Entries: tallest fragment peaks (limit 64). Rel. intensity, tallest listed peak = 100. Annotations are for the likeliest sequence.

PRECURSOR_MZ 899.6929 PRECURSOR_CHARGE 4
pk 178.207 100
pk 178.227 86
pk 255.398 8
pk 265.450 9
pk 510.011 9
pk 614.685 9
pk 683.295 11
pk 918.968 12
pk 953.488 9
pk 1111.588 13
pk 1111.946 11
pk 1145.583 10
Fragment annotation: 953.488 [y18 2+] | 1145.583 [y10]
Candidates:
* NM[Oxidation]ITGTSQADC[Carbamidomethyl]AVLIVAAGVGEFEAGISK[GG]NGQTR - 60%
Measured neutral mass: 3594.742 Da

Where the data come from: Sample origin: Homo sapiens. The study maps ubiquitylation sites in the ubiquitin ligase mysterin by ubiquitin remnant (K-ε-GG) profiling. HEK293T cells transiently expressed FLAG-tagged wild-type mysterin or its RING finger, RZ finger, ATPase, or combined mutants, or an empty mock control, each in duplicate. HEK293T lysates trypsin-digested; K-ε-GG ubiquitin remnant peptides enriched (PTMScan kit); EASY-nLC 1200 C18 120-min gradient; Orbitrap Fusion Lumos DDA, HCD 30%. Peptides were generated by digestion with trypsin. Setup: Orbitrap Fusion Lumos, HCD.